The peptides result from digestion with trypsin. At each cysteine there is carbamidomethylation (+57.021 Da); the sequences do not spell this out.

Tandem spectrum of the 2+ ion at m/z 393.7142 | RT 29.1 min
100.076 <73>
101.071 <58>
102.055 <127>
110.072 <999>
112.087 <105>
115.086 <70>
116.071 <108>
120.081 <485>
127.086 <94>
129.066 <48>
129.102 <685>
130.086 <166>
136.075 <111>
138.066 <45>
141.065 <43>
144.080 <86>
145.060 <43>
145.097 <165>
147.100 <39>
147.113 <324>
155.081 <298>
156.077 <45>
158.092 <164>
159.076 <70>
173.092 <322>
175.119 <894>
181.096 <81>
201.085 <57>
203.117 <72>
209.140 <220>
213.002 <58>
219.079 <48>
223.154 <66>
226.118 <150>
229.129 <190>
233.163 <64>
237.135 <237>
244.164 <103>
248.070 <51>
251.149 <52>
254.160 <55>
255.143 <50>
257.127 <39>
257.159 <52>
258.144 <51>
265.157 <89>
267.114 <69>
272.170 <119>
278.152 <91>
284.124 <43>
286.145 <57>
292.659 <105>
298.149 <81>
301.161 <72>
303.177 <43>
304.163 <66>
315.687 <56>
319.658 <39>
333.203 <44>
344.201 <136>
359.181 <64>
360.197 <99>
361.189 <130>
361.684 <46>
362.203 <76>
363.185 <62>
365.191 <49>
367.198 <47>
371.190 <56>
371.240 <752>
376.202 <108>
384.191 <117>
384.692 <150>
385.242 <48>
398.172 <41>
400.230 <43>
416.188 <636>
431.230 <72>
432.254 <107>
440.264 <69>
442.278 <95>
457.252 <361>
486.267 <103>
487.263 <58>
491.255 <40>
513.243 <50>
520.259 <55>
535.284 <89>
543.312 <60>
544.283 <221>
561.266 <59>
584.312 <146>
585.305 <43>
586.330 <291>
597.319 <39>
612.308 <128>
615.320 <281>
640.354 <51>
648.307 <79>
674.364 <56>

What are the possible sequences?
GSRDPVR
Probability correct: 90%

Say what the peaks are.
y1 (175.119), y3 (371.240), y4 (486.267), b2 (145.060), b3 (301.161), b4 (416.188), b5 (513.243), b5++ (257.127), b6 (612.308), y1-NH3 (158.092), y2-NH3 (257.159), b4-H2O (398.172), b6-NH3++ (298.149), a6 (584.312), immonium R-NH3 (112.087)

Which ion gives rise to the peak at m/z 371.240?
m/z 371.240 is identified as y3, representing the last 3 residues (PVR), charge 1+.

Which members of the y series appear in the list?
y1, y3 and y4.

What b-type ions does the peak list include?
b2, b3, b4, b5 and b6.